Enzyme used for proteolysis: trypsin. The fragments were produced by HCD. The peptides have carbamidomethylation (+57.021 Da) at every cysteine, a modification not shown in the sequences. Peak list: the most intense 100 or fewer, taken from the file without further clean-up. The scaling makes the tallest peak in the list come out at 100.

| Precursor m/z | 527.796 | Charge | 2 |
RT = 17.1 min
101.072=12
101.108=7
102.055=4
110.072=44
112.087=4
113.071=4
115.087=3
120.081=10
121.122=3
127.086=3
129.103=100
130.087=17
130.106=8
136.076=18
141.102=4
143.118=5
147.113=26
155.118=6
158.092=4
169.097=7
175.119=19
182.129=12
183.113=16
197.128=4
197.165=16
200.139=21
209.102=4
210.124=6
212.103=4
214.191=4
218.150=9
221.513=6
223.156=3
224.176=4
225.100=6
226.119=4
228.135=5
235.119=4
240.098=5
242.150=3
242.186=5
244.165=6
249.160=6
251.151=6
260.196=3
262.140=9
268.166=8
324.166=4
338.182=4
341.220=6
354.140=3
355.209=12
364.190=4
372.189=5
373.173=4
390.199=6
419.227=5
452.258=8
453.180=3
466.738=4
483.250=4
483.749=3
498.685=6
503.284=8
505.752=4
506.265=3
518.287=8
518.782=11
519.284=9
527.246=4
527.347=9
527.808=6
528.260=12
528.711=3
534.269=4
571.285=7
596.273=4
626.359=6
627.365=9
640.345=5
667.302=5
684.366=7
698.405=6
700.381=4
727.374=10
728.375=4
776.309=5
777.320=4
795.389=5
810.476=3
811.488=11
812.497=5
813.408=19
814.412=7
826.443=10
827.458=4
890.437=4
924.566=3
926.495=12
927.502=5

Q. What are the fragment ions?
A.
147.113 → y1 +K
218.150 → y2 +A
355.209 → y3 +H
571.285 → y5 +SQ(deam)
684.366 → y6 +I
813.408 → y7 +E
926.495 → y8 +I
242.186 → b2 +KI
700.381 → b6
419.227 → b7++ +H
129.103 → y1-H2O
130.087 → y1-NH3
200.139 → y2-H2O
338.182 → y3-NH3
224.176 → b2-H2O
101.108 → a1
214.191 → a2
354.140 → int(SQ(deam)H)
102.055 → immonium E
110.072 → immonium H
130.106 → y1-H2O M+1
814.412 → y7 M+1
927.502 → y8 M+1

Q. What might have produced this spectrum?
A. KIEISQ(deam)HAK (firm, 99%)
Further peaks fit a co-eluting peptide: QVVSHLQDK, 2+, precursor 527.29. Ions: b2 228.135, y2 262.140, y3 390.199, y4 503.284, y5 640.345, y6 727.374, y7 826.443